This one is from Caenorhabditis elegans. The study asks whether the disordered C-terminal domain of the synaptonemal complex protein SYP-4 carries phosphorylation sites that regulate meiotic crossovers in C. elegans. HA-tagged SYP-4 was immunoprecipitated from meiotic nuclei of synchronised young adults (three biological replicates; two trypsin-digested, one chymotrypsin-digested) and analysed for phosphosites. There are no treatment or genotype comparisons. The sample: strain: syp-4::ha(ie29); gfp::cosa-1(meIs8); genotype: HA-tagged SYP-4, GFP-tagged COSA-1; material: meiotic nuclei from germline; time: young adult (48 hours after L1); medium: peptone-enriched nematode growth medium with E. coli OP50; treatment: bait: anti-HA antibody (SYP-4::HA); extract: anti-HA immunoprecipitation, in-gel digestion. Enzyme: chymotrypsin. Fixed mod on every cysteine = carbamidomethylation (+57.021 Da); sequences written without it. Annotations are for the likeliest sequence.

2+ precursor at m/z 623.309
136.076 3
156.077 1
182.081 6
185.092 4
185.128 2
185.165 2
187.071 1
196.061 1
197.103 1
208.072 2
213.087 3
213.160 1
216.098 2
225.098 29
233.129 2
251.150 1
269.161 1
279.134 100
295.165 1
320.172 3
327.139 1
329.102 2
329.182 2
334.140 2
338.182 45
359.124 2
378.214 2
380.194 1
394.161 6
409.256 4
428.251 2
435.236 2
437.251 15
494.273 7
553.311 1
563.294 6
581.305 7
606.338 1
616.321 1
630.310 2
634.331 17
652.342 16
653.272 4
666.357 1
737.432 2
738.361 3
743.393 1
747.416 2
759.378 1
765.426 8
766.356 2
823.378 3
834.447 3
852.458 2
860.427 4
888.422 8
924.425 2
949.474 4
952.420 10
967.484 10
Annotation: 182.081 -> y1, 279.134 -> y2, 394.161 -> y3, 225.098 -> b2, 338.182 -> b3, 437.251 -> b4, 494.273 -> b5, 581.305 -> b6, 652.342 -> b7, 765.426 -> b8, 852.458 -> b9, 967.484 -> b10, 320.172 -> b3-H2O, 563.294 -> b6-H2O, 634.331 -> b7-H2O, 747.416 -> b8-H2O, 834.447 -> b9-H2O, 949.474 -> b10-H2O, 197.103 -> a2, 409.256 -> a4, 553.311 -> a6, 737.432 -> a8, 185.092 -> DP-CO internal, 185.128 -> AL internal, 185.165 -> LV-CO internal, 213.087 -> DP internal, 213.160 -> LV internal, 216.098 -> GSA internal, 251.150 -> HL internal, 329.182 -> GSAL internal, 136.076 -> Imm-Y
Match: SHLVGSALSDPY 99%
Monoisotopic mass: 1244.6037 Da
Backbone bonds with an ion: 10 of 11
Protein: Probable citrate synthase, mitochondrial (cts-1, P34575)
Species: Caenorhabditis elegans
Peptide ends: one end was not made by the enzyme